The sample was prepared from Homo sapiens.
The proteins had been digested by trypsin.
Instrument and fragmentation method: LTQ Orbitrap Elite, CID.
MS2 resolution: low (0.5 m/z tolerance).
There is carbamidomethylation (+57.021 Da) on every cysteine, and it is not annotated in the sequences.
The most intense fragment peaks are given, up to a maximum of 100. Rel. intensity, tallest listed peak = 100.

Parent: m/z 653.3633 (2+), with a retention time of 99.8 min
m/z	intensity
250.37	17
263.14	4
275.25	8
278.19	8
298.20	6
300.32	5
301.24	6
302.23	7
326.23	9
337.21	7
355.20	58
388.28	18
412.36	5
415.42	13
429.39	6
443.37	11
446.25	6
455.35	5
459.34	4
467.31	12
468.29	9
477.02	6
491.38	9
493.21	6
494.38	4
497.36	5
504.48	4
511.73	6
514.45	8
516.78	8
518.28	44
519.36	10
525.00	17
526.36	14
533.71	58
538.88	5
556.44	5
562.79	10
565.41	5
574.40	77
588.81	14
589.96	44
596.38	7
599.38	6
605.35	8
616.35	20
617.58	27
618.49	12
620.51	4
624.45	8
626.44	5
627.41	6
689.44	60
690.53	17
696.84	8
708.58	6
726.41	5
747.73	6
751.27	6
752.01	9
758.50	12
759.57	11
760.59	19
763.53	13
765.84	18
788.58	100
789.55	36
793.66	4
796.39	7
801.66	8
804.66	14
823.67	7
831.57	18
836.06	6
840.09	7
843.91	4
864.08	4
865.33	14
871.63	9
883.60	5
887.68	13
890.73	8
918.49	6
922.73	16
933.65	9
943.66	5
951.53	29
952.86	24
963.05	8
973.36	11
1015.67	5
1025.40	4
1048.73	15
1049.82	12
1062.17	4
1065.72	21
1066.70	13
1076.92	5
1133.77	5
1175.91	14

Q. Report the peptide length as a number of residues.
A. Its length is 10 residues.

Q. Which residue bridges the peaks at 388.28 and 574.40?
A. They sit 186.12 apart, and that matches tryptophan (W) (residue mass 186.08).

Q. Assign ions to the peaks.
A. 275.25 -> y2, 388.28 -> y3, 574.40 -> y4, 689.44 -> y5, 788.58 -> y6, 951.53 -> y7, 1065.72 -> y8, 533.71 -> y8²⁺, 589.96 -> y9²⁺, 355.20 -> b3, 518.28 -> b4, 918.49 -> b7, 556.44 -> y4-H2O, 337.21 -> b3-H2O, 599.38 -> b5-H2O, 519.36 -> b4 13C, 690.53 -> y5 13C, 789.55 -> y6 13C, 1066.70 -> y8 13C

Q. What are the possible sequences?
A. {"[+27.9949]-VLNYVDWIKK": "90%"}

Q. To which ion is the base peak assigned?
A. The peak at m/z 788.58 comes from y6, that is, the last 6 residues (VDWIKK), charge 1+.

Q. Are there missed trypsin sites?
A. Missed cleavages: 1; C-terminal to K9.

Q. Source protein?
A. Complement C1r subcomponent (C1R, P00736), residues 690 to 699.